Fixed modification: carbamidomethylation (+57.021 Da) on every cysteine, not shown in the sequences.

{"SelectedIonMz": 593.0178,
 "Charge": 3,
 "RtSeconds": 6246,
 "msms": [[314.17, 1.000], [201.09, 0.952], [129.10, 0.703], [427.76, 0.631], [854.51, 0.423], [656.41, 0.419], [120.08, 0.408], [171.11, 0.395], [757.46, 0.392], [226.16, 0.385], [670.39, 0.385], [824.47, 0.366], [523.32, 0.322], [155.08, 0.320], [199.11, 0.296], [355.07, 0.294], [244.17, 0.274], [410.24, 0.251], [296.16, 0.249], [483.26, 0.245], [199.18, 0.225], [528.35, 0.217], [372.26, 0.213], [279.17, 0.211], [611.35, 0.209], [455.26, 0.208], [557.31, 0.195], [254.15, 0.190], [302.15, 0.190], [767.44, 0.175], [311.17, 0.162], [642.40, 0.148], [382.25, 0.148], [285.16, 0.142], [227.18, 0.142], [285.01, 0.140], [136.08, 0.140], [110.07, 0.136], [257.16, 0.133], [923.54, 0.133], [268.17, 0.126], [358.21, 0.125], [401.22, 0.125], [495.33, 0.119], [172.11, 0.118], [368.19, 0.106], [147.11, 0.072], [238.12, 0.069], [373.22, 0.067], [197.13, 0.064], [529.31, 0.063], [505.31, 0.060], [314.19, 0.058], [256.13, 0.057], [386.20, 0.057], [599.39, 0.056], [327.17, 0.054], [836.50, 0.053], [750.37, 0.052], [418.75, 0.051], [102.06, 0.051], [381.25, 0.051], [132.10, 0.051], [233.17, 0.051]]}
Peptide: FPGVGVLPGVPTGAGVKPK (near certain, 98%)
Molecular formula: C84H137N21O21
Calculated mass: 1776.0298 Da
Error: +1.0 ppm
Explained intensity: 57%
Bonds covered: 14 of 18
From protein: Elastin (ELN, P15502)
Position in protein: 160-178
Observed mass: 1776.032 Da
Marked peaks:
129.10 → y1-H2O
427.76 → y9++
854.51 → y9
656.41 → y7
120.08 → imm. F
757.46 → y8
226.16 → y2-H2O
670.39 → b7
824.47 → b9
523.32 → int. PGVGVL
244.17 → y2
410.24 → int. PGVGV
483.26 → int. PTGAGV
528.35 → y5
372.26 → y3
557.31 → b6
254.15 → int. PGV
302.15 → b3
767.44 → b8
311.17 → int. PGVG
642.40 → a7
382.25 → int. GVKP
285.16 → int. GAGV
923.54 → b10
268.17 → int. LPG
401.22 → b4
147.11 → y1
238.12 → int. PTG-H2O
373.22 → a4
529.31 → a6
256.13 → int. PTG
599.39 → y6
327.17 → int. PTGA
836.50 → y9-H2O
418.75 → y9-H2O++

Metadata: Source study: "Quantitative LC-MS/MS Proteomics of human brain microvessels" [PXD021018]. The analysed material came from Homo sapiens. Recorded for this sample: material: brain microvessels; extract: tryptic peptides (FASP). Proteolysis: trypsin. Acquisition details: instrument Q Exactive HF, fragmentation HCD.